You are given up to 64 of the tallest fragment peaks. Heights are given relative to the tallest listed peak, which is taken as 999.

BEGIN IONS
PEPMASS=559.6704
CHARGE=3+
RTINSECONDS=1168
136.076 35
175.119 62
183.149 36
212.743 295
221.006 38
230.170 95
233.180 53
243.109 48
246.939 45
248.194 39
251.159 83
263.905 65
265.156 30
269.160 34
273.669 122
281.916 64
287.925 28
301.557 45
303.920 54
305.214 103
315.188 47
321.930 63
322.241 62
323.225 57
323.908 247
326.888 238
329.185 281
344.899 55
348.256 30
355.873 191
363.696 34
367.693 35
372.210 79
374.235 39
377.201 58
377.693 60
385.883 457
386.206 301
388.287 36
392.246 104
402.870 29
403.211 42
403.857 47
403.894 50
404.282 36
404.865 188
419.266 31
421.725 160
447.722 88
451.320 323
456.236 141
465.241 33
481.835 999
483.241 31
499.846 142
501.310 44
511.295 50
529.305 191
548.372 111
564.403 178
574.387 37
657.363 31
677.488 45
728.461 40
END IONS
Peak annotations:
265.156 → b2++
305.214 → cleaved tag
329.185 → b3++
377.201 → b4-H2O++
377.693 → b4-NH3++
386.206 → b4++
392.246 → b1
421.725 → b5++
451.320 → y1
456.236 → b6-H2O++
465.241 → b6++
501.310 → a2
511.295 → b2-H2O
529.305 → b2
564.403 → y2
657.363 → b3
677.488 → y3
Candidate sequences:
1. [TMTpro]-SHQNASAIIK[TMTpro] (99%)
PTMs: a TMTpro tag on the N-terminus and a TMTpro tag on K10
Calculated mass: 1675.9866 Da
Bonds covered: 9 of 9
Measured neutral mass: 1675.989 Da

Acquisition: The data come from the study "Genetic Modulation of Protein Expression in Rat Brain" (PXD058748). The sample originates from Rattus norvegicus. Cleaved with trypsin. Instrument: Orbitrap Fusion (fragmentation by HCD).